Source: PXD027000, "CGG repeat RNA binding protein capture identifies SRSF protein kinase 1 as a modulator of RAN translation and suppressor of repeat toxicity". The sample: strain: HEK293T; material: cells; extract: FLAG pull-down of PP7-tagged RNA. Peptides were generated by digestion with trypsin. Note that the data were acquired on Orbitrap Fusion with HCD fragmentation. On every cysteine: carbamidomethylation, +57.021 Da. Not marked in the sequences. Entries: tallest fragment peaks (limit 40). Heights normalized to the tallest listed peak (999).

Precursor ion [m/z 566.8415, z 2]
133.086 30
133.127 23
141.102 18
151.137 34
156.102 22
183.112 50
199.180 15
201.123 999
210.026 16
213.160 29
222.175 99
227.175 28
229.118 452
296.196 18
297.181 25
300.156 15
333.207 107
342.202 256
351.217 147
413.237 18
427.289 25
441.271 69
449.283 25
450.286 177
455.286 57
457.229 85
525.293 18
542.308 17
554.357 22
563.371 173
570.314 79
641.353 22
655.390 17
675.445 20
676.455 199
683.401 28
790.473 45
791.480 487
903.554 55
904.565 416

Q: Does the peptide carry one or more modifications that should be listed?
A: Yes, the following: a SILAC label on K10.

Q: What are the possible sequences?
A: {"DLLDLLVEAK(+4)": "99%"}

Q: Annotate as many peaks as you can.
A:
151.137 → y1
222.175 → y2
351.217 → y3
450.286 → y4
563.371 → y5
676.455 → y6
791.480 → y7
904.565 → y8
229.118 → b2
342.202 → b3
457.229 → b4
570.314 → b5
683.401 → b6
133.127 → y1-H2O
333.207 → y3-H2O
201.123 → a2
199.180 → internal LL-CO
213.160 → internal LV
227.175 → internal LL
300.156 → internal VEA
413.237 → internal LVEA
441.271 → internal DLLV
455.286 → internal LLDL

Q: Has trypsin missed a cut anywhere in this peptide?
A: It has none.